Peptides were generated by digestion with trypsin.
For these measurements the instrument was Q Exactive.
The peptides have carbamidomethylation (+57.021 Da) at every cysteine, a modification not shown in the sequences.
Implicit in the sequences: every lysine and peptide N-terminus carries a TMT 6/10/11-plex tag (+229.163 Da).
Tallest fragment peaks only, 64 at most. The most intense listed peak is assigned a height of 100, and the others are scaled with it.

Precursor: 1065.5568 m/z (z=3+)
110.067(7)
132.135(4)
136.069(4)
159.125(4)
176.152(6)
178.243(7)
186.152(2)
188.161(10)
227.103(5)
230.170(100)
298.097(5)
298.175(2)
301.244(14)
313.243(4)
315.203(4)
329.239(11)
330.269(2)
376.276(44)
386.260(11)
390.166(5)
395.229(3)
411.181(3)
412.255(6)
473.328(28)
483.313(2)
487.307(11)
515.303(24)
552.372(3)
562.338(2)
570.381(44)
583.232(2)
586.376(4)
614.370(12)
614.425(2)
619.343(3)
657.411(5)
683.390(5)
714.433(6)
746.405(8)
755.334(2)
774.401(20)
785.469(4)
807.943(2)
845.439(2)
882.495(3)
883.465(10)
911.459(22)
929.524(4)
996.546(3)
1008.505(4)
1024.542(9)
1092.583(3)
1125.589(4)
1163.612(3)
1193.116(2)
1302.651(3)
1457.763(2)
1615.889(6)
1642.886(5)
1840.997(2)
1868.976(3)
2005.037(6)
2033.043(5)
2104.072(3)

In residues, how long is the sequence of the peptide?
23 residues in total.

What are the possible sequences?
VGEVCHITCKPEYAYGSAGSPPK
Probability correct: 99%
Other contenders: n/a

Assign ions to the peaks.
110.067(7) [?]
132.135(4) [?]
136.069(4) [?]
159.125(4) [?]
176.152(6) [?]
178.243(7) [?]
186.152(2) [?]
188.161(10) [?]
227.103(5) [internal-PE]
230.170(100) [tag ion]
298.097(5) [internal-CH]
298.175(2) [?]
301.244(14) [a1]
313.243(4) [?]
315.203(4) [?]
329.239(11) [b1]
330.269(2) [?]
376.276(44) [y1]
386.260(11) [b2]
390.166(5) [internal-PEY]
395.229(3) [?]
411.181(3) [internal-CHI]
412.255(6) [?]
473.328(28) [y2]
483.313(2) [?]
487.307(11) [a3]
515.303(24) [b3]
552.372(3) [y3-H2O]
562.338(2) [?]
570.381(44) [y3]
583.232(2) [?]
586.376(4) [a4]
614.370(12) [b4]
614.425(2) [?]
619.343(3) [internal-TCK]
657.411(5) [y4]
683.390(5) [?]
714.433(6) [y5]
746.405(8) [a5]
755.334(2) [?]
774.401(20) [b5]
785.469(4) [y6]
807.943(2) [?]
845.439(2) [?]
882.495(3) [?]
883.465(10) [a6]
911.459(22) [b6]
929.524(4) [y8]
996.546(3) [a7]
1008.505(4) [?]
1024.542(9) [b7]
1092.583(3) [y9]
1125.589(4) [b8]
1163.612(3) [y10]
1193.116(2) [?]
1302.651(3) [?]
1457.763(2) [?]
1615.889(6) [?]
1642.886(5) [b10]
1840.997(2) [?]
1868.976(3) [b12]
2005.037(6) [?]
2033.043(5) [?]
2104.072(3) [?]

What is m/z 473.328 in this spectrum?
Ion: y2. m/z: 473.328. Corresponds to the last 2 residues (PK), charge 1+.

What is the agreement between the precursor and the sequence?
The calculated value is m/z 1065.5576, and the resulting error is -0.7 ppm.

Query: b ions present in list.
b1, b2, b3, b4, b5, b6, b7, b8, b10 and b12.

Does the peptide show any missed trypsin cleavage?
Zero.